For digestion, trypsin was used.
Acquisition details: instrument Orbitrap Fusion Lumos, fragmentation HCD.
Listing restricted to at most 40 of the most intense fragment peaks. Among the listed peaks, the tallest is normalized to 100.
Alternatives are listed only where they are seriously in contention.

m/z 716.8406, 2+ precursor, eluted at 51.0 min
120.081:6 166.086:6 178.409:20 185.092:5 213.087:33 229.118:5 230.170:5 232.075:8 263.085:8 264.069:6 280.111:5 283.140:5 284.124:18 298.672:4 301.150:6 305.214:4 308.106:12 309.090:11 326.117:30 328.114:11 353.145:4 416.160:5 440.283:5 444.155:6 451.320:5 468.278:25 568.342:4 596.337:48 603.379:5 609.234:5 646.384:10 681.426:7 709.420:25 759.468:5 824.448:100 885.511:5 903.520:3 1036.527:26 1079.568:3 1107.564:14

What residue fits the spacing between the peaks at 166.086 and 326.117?
The gap amounts to 160.031; the matching residue is cysteine (C) with carbamidomethylation at residue mass 160.031.

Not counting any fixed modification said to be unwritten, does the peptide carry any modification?
Yes, as follows: a TMTpro tag on the N-terminus and carbamidomethylation on C8.

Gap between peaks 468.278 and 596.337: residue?
The two peaks differ by 128.059; this matches glutamine (Q), residue mass 128.059.

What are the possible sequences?
[+304.2071]-YQIDPDAC[+57.0215]F
Confidence: 0.99
Other candidates: none close

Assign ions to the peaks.
166.09: y1
326.12: y2
609.23: y5
468.28: b1
596.34: b2
709.42: b3
824.45: b4
1036.53: b6
1107.56: b7
308.11: y2-H2O
440.28: a1
568.34: a2
681.43: a3
1079.57: a7
185.09: int. DP-CO
213.09: int. DP
229.12: int. ID
232.08: int. AC[+57.0215]
284.12: int. PDA
328.11: int. DPD
444.16: int. PDAC[+57.0215]
120.08: imm. F
305.21: cleaved tag

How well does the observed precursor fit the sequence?
Theoretical m/z 716.8405; mass error +0.1 ppm.